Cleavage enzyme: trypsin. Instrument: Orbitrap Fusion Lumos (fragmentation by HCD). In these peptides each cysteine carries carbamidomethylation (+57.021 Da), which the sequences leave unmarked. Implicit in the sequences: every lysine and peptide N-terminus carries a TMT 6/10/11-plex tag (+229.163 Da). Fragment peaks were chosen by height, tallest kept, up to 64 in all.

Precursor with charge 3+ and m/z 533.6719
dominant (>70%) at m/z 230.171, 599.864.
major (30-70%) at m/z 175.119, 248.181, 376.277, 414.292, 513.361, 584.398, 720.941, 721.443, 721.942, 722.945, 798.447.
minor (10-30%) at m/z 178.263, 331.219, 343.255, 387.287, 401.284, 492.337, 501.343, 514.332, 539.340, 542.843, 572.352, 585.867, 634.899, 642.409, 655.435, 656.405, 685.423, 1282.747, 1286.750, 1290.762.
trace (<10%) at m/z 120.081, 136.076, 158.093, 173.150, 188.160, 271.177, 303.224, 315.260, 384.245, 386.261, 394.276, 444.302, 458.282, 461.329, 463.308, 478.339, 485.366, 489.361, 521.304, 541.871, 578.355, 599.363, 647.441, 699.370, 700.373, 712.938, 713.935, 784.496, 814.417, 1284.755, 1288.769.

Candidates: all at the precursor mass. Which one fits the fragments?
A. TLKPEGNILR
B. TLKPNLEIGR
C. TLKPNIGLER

A.

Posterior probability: 0.99
Assigned peaks:
m/z 175.119: y1
m/z 401.284: y3
m/z 572.352: y5
m/z 798.447: y7
m/z 578.355: y8++
m/z 634.899: y9++
m/z 331.219: b1
m/z 444.302: b2
m/z 514.332: b5++
m/z 542.843: b6++
m/z 599.864: b7++
m/z 656.405: b8++
m/z 158.093: y1-NH3
m/z 271.177: y2-NH3
m/z 303.224: a1
m/z 230.171: whole tag
Apparently also in the isolation window: IAVAAQNCYK, 3+, precursor 532.64. Ions: y1 376.277, b2 414.292, b3 513.361, y2 539.340, b4 584.398, b5 655.435, y3 699.370